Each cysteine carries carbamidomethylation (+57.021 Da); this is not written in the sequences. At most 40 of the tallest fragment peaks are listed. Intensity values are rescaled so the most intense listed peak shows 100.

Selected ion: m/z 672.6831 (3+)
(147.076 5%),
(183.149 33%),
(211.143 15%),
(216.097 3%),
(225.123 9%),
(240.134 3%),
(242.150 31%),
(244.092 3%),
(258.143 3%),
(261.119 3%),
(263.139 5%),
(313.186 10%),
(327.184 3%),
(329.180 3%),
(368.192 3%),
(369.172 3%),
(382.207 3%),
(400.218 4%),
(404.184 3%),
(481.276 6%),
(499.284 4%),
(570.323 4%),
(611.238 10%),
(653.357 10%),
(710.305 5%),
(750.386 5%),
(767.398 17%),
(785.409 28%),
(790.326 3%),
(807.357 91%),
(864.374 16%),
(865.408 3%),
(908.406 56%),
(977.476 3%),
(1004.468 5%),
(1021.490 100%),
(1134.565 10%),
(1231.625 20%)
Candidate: IQASVATNPIITPVAQENQ + a sodium ion in place of a proton (+21.982 Da) (site open)
Confidence in the match: very likely
Ions assigned: y1 at 147.076 | y2 at 261.119 | y5 at 611.238 | y6 at 710.305 | y7 at 807.357 | y8 at 908.406 | y9 at 1021.490 | y10 at 1134.565 | y11 at 1231.625 | b2 at 242.150 | b3 at 313.186 | b4 at 400.218 | b5 at 499.284 | b6 at 570.323 | b8 at 785.409 | y2-NH3 at 244.092 | y7-NH3 at 790.326 | y9-NH3 at 1004.468 | b2-NH3 at 225.123 | b4-H2O at 382.207 | b5-H2O at 481.276 | b7-H2O at 653.357 | b8-H2O at 767.398 | int. PI-CO at 183.149 | int. PI at 211.143 | int. TN at 216.097 | int. ASV-H2O at 240.134 | int. ASV at 258.143 | int. ASVA at 329.180

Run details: Proteins were subjected to digestion with trypsin. Spectrometer: Q Exactive Plus.